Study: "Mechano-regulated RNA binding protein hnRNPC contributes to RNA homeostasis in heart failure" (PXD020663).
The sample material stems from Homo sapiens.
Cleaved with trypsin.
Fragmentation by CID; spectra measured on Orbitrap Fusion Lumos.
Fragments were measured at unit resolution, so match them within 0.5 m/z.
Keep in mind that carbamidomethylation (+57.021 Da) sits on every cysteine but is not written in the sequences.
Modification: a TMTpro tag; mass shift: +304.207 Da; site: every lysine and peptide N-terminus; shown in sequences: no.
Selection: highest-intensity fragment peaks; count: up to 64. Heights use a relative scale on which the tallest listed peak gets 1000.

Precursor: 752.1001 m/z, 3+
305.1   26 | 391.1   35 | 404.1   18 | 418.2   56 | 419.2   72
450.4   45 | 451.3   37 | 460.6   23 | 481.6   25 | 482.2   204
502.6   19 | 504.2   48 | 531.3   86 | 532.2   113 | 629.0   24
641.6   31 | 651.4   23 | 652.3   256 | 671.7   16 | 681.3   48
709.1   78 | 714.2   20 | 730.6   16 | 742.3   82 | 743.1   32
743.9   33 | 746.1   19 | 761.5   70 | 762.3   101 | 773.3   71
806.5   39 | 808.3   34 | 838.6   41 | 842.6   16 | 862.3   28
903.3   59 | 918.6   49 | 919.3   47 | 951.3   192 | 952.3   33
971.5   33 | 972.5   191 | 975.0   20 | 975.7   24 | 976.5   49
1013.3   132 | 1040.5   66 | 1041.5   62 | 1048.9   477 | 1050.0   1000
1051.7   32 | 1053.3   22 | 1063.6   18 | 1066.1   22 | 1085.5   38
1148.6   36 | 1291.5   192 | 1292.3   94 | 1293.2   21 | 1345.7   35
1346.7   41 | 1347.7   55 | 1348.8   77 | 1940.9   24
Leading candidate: LLKPQDLEMQFQR
Probability: 99%
Chemical formula: C89[13C]14H170N22[15N]4O27S
Calculated monoisotopic mass: 2253.2801 Da
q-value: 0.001
Observed mass: 2253.278 Da
Stretches of unproven order: P4-D6, L7-F11
Fragment assignments: b6^2 = 652.3 | b3^2 = 482.2 | y10 = 1291.5 | y7 = 951.3 | y10 M+1 = 1292.3 | b2 = 531.3 | b12^2 = 1040.5 | b1 = 418.2 | b11^2 = 976.5 | y7 M+1 = 952.3 | y11^2 = 862.3